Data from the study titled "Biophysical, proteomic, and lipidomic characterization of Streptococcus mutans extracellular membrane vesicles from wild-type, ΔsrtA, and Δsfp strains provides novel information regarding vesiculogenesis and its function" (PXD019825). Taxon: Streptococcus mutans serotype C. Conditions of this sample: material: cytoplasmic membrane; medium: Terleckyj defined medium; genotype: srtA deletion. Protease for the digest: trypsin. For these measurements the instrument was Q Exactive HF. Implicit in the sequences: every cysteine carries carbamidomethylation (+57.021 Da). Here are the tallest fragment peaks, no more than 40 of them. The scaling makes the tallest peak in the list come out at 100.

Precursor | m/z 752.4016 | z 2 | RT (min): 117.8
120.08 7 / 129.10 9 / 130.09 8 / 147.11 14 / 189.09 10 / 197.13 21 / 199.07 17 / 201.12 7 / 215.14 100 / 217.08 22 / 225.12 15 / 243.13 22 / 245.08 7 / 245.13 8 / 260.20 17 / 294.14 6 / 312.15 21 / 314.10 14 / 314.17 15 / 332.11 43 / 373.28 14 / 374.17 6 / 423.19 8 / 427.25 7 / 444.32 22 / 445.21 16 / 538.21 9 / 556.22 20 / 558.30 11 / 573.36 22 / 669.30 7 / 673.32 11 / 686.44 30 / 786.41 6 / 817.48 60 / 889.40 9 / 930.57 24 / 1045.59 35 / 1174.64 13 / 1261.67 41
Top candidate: ELSEDIMLEALLK
Estimated confidence: near certain, 99%
Mods: none
Calculated mass: 1502.7902 Da
Backbone bonds with an ion: 11 of 12
Source protein: Polyribonucleotide nucleotidyltransferase (pnp, Q8DWB2)
Position in protein: 193-205
Fragment ions: y_1-H2O at 129.10 | y_1-NH3 at 130.09 | y_1 at 147.11 | internal-SE-CO at 189.09 | internal-SE-H2O at 199.07 | internal-LS at 201.12 | a_2 at 215.14 | internal-SE at 217.08 | b_2-H2O at 225.12 | b_2 at 243.13 | internal-ED at 245.08 | internal-IM at 245.13 | y_2 at 260.20 | b_3-H2O at 312.15 | internal-SED-H2O at 314.10 | internal-LEA at 314.17 | internal-SED at 332.11 | y_3 at 373.28 | internal-MLE at 374.17 | internal-LEAL at 427.25 | y_4 at 444.32 | b_5-H2O at 556.22 | y_5 at 573.36 | b_6-H2O at 669.30 | y_6 at 686.44 | y_7 at 817.48 | y_8 at 930.57 | y_9 at 1045.59 | y_10 at 1174.64 | y_11 at 1261.67